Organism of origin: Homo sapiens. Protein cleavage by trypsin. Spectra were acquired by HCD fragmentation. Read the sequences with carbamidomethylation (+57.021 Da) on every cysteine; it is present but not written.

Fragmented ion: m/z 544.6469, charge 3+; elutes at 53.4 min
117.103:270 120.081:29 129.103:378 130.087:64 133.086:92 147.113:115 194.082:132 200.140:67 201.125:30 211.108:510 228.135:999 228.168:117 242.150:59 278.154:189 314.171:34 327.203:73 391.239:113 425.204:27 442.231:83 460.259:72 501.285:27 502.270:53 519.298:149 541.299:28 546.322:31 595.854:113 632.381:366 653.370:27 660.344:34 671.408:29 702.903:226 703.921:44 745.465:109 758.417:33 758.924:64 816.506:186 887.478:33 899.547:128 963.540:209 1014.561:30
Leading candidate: VQVDVKM(ox)AILQIMK - confident, 99%
Calculated mass: 1630.9150 Da; Matched intensity: 83%; Bond coverage: 12 of 13; Protein: Transcription intermediary factor 1-beta (TRIM28, Q13263); Protein's organism: Homo sapiens; Observed mass: 1630.919 Da
Fragment assignments:
117.103 270 ?
120.081 29 ?
129.103 378 y1-H2O
130.087 64 y1-NH3
133.086 92 ?
147.113 115 y1
194.082 132 ?
200.140 67 a2
201.125 30 ?
211.108 510 b2-NH3
228.135 999 b2
228.168 117 ?
242.150 59 LQ internal
278.154 189 y2
314.171 34 VDV internal
327.203 73 b3
391.239 113 y3
425.204 27 b4-NH3
442.231 83 b4
460.259 72 KM(ox)AI internal
501.285 27 y4-H2O
502.270 53 y4-NH3
519.298 149 y4
541.299 28 b5
546.322 31 y9²⁺
595.854 113 y10²⁺
632.381 366 y5
653.370 27 y11²⁺
660.344 34 ?
671.408 29 ?
702.903 226 y12²⁺
703.921 44 ?
745.465 109 y6
758.417 33 y13-NH3²⁺
758.924 64 ?
816.506 186 y7
887.478 33 ?
899.547 128 y8-CH4SO
963.540 209 y8
1014.561 30 ?